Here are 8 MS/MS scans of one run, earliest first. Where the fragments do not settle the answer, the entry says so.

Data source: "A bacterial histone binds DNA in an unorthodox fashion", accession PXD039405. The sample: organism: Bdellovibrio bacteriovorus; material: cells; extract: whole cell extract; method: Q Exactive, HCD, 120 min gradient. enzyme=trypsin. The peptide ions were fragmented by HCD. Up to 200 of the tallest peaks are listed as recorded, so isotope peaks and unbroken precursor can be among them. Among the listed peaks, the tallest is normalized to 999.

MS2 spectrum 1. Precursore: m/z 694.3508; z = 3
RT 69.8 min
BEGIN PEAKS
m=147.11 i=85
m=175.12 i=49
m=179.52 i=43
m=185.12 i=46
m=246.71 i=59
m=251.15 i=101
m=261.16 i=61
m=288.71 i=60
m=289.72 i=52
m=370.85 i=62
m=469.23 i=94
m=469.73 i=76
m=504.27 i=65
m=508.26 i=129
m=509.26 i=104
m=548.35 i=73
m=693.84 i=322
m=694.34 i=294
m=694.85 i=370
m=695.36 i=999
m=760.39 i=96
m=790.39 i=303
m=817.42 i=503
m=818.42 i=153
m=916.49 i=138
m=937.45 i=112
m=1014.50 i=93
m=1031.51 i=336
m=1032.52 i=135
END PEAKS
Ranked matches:
#1 LHGAEPANFLDVGGGANK[Carbamidomethyl]EK, probability 35%
Identified fragments: y1 147.11, y7 760.39, y8 817.42, y9 916.49, y10 1031.51, b2 251.15, b5 508.26, b8 790.39, b9 937.45, b9(2+) 469.23, y10-NH3 1014.50, int FL 261.16, b9(2+) 13C 469.73, y8 13C 818.42, y10 13C 1032.52

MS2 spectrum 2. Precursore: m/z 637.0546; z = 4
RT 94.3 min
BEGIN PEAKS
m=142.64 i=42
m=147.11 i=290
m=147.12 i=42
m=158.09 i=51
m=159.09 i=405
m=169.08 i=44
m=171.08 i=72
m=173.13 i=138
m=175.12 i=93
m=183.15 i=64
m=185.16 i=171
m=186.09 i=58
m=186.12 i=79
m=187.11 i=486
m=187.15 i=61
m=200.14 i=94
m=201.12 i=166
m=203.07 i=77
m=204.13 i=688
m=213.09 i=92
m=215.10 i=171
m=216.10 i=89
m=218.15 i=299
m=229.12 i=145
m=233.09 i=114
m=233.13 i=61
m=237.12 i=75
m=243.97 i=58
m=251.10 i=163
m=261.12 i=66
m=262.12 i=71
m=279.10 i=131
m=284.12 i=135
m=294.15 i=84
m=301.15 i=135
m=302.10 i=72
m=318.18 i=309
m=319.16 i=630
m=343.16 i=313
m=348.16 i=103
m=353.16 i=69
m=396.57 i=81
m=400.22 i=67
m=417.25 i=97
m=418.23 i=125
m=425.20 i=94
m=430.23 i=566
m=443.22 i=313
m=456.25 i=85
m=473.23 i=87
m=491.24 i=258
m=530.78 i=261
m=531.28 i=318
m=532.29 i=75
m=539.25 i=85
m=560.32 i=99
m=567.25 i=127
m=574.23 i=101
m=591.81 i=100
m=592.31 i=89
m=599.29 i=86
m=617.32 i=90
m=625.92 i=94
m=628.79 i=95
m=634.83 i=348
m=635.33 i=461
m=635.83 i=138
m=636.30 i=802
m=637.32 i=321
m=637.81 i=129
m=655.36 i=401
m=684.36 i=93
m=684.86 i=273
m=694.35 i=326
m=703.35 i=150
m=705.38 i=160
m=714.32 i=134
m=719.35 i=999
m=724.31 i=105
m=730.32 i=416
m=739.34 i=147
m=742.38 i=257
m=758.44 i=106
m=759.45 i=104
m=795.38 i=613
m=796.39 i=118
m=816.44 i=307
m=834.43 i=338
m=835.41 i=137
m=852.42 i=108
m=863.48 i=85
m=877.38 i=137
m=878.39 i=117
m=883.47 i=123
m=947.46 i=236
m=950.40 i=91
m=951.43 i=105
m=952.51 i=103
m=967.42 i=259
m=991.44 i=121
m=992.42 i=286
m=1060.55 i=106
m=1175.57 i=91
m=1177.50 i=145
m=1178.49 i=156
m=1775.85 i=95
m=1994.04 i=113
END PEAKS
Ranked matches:
#1 YDSAHGVFNADVSTEGHNLIVN[Deamidated]GK, probability 95%
Identified fragments: y1 147.11, y2 204.13, y3 319.16, y4 418.23, y7 758.44, y9 952.51, y9(3+) 318.18, y11(2+) 591.81, y12(2+) 635.33, y13(2+) 684.86, y14(2+) 742.38, b2 279.10, b5 574.23, b7 730.32, b8 877.38, b9 991.44, b11 1177.50, y2-H2O 186.12, y2-NH3 187.11, y3-H2O 301.15, y4-H2O 400.22, b14-NH3(2+) 724.31, a2 251.10, int HGV 294.15, int SAHG 353.16, y11(2+) 13C 592.31, y12(2+) 13C 635.83, y7 13C 759.45, b8 13C 878.39

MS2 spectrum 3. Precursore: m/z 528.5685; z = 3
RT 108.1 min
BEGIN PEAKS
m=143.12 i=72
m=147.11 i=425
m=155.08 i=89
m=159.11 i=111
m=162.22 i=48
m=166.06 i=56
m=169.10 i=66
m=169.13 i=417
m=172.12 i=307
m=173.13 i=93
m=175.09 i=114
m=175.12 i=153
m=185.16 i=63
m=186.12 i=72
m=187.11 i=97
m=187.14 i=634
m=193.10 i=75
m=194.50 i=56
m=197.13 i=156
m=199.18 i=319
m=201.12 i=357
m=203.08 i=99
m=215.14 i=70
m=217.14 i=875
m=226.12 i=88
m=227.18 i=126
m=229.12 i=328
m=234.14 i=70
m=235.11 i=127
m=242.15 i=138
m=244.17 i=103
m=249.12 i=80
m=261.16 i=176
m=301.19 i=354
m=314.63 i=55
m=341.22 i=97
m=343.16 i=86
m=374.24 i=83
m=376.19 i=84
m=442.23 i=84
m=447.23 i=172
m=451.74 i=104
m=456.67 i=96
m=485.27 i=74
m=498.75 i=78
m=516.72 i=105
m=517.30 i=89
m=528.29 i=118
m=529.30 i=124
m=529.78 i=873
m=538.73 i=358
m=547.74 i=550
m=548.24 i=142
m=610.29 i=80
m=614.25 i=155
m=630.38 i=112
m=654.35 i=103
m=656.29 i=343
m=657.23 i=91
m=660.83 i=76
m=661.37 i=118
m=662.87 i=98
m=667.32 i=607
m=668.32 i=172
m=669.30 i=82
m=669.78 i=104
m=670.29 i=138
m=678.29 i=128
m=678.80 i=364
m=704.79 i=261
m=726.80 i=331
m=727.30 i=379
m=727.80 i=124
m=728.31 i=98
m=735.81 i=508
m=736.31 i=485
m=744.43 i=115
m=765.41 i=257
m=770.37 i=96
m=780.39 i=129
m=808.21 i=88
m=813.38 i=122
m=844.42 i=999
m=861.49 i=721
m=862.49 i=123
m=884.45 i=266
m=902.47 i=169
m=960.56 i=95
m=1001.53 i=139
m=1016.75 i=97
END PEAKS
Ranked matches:
#1 LDFNPATDELEGPK + a calcium ion in place of two protons (+37.947 Da) (site open), probability 90%
Identified fragments: y1 147.11, y2 244.17, y3 301.19, y10(2+) 547.74, y12(2+) 678.29, y13(2+) 735.81, b2 229.12, b3 376.19, y6-H2O 654.35, y10-H2O(2+) 538.73, y12-H2O(2+) 669.30, y12-NH3(2+) 669.78, y13-H2O(2+) 726.80, y13-NH3(2+) 727.30, a2 201.12, y10(2+) 13C 548.24, y13-NH3(2+) 13C 727.80, y13-NH3(2+) 13C2 728.31, y13(2+) 13C 736.31

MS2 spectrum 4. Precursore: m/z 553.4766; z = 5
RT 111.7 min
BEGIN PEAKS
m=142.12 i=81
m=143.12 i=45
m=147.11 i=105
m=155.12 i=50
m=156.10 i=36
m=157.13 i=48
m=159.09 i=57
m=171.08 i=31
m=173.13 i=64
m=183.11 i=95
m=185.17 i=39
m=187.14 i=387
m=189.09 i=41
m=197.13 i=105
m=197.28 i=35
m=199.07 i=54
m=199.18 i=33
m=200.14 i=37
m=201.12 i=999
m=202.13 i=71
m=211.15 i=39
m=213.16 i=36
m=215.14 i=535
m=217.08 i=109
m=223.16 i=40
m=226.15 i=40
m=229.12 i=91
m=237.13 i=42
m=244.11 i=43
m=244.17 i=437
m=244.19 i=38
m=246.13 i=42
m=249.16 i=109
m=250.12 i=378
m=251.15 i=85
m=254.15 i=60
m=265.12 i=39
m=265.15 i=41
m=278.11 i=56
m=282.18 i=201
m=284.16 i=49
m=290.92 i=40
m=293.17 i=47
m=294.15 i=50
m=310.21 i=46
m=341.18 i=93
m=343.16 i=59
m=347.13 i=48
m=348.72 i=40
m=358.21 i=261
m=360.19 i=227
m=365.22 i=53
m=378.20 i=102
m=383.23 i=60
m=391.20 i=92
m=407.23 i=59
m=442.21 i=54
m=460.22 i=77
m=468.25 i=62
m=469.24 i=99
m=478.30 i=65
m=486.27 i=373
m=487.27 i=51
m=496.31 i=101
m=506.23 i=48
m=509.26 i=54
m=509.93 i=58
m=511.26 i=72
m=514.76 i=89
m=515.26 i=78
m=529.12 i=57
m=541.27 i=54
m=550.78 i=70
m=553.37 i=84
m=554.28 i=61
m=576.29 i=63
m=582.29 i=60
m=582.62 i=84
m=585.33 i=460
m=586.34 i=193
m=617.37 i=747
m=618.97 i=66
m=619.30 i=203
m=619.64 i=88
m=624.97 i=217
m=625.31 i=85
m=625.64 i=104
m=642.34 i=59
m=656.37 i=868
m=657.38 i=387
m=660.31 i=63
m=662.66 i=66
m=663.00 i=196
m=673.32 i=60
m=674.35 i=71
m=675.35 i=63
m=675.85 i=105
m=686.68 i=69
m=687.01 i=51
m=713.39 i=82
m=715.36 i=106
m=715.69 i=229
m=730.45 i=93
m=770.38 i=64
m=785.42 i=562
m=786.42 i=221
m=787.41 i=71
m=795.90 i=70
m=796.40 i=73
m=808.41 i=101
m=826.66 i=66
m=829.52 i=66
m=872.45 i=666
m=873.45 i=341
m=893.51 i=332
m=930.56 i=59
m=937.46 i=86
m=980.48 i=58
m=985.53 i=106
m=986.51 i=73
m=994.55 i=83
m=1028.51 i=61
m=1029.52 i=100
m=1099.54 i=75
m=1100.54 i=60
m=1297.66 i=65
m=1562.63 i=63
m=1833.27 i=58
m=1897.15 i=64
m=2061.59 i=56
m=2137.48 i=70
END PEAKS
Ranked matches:
#1 DINYLSALEEAGHHIAPAARDEAGNK at M+1, probability 60%
Identified fragments: y1 147.11, y10 1028.51, y10(2+) 514.76, y11 1099.54, y17(2+) 872.45, y18(3+) 624.97, y19(3+) 662.66, y21(3+) 715.36, b2 229.12, b3 343.16, b4 506.23, b5 619.30, y11-H2O(2+) 541.27, a2 201.12, int IAP 282.18, int INY 391.20, int PAARD 511.26, a2 13C 202.13, y10(2+) 13C 515.26, y18(3+) 13C 625.31, y18(3+) 13C2 625.64, y19(3+) 13C 663.00, y21(3+) 13C 715.69, y10 13C 1029.52, y11 13C 1100.54

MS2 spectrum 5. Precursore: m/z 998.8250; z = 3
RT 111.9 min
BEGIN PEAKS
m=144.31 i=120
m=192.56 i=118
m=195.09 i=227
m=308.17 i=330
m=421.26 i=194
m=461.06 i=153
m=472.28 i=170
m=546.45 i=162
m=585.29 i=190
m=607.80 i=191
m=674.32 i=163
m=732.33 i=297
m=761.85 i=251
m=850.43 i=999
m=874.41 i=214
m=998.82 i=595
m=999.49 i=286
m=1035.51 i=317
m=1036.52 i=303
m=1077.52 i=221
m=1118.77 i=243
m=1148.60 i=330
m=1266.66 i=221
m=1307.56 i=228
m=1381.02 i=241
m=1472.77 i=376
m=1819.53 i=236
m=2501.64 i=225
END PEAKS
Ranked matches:
#1 HGIIEIGENNHFC[Carbamidomethyl]PGAVIGGAPQDLSYK at M+1, probability 90%
Identified fragments: y7 850.43, y10 1035.51, y11 1148.60, y15 1472.77, b2 195.09, b3 308.17, b4 421.26, b10 1077.52, b11(2+) 607.80

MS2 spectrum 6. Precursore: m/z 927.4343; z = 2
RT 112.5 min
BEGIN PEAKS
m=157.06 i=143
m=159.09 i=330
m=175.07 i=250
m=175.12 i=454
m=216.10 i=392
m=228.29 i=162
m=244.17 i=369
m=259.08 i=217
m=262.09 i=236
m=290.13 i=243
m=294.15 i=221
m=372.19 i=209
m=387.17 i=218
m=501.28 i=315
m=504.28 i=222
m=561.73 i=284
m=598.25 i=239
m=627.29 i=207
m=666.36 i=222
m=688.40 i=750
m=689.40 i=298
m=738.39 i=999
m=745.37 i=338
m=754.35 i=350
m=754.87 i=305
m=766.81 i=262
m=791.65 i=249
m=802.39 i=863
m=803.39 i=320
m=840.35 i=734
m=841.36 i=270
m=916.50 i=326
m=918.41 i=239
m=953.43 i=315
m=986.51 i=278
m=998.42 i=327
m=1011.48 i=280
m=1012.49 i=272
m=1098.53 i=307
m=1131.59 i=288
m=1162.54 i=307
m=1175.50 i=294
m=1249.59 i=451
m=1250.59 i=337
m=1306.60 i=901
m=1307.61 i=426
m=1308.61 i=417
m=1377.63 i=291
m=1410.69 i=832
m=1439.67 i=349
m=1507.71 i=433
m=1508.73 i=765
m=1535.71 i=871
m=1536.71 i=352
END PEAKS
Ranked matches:
#1 SSGNPSYDEEVLATIDR at M+1, probability 85%
Identified fragments: y1 175.12, y4 504.28, y6 688.40, y8 916.50, y12 1410.69, y13 1507.71, b2 175.07, y11-NH3 1306.60, y13-H2O(2+) 745.37, y14-H2O(2+) 802.39, b2-H2O 157.06, precursor-NH3(2+) 918.41, y6 13C 689.40, y11-NH3 13C 1307.61, y11-NH3 13C2 1308.61, y13 13C 1508.73

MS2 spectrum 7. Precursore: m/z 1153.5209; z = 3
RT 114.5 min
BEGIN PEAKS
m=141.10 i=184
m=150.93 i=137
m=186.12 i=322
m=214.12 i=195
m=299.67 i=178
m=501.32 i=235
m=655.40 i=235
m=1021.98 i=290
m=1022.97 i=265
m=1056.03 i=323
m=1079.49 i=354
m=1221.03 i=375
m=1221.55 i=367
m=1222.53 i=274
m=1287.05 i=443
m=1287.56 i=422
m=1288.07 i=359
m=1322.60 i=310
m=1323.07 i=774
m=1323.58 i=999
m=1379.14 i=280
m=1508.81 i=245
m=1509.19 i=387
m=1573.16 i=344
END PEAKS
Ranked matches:
#1 NVTQEELADQGDDSVEGDNYFGTVEEDAVRR at M+1, probability 60%
Identified fragments: y4 501.32, y18(2+) 1021.98, y19(2+) 1079.49, y23(2+) 1287.05, y25(2+) 1379.14, b2 214.12, y22-NH3(2+) 1221.03, a2 186.12, y23(2+) 13C 1287.56, y23(2+) 13C2 1288.07

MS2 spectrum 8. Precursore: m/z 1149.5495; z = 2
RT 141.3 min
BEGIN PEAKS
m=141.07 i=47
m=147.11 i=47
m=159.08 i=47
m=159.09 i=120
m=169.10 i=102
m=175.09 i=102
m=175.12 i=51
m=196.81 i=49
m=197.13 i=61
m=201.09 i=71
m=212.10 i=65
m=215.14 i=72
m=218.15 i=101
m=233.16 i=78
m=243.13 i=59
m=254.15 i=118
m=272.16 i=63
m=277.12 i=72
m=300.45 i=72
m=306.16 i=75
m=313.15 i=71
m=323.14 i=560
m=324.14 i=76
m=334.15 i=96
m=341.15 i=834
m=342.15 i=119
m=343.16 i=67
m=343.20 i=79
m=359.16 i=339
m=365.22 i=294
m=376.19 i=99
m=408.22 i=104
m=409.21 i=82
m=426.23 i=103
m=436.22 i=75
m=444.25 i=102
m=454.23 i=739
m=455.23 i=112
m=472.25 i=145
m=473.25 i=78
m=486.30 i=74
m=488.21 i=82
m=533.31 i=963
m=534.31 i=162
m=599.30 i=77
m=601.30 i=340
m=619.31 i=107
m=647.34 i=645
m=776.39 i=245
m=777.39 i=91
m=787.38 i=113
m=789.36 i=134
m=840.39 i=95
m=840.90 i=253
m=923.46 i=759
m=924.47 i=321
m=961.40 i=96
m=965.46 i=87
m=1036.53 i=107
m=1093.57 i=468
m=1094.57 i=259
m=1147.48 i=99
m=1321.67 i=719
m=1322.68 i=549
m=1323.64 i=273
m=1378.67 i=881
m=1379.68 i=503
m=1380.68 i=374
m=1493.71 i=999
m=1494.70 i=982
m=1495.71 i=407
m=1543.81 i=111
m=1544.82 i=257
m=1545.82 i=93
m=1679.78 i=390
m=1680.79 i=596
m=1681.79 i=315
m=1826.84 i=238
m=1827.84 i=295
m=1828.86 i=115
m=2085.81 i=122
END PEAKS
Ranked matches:
#1 EAGTIFWN[Deamidated]GPMGIFENPAFAK, probability 99%
Identified fragments: y1 147.11, y2 218.15, y3 365.22, y5 533.31, y6 647.34, y7 776.39, y8 923.46, y9 1036.53, y10 1093.57, y12 1321.67, y13 1378.67, y14 1493.71, y15 1679.78, y15(2+) 840.39, y16 1826.84, b2 201.09, b4 359.16, b5 472.25, b6 619.31, b4-H2O 341.15, b5-H2O 454.23, b6-H2O 601.30, b7-H2O 787.38, int GT-H2O 141.07, int GT 159.08, int PA 169.10, int TI-H2O 197.13, int NP 212.10, int TI 215.14, int GTI-H2O 254.15, int GTI 272.16, int FE 277.12, int FW-CO 306.16, int FW 334.15, int AGTI 343.20, int FENP 488.21, W immonium 159.09, b5-H2O 13C 455.23, b5 13C 473.25, y5 13C 534.31, y8 13C 924.47, y10 13C 1094.57, y12 13C 1322.68, y13 13C 1379.68, y13 13C2 1380.68, y15 13C 1680.79, y15 13C2 1681.79, y16 13C 1827.84, y16 13C2 1828.86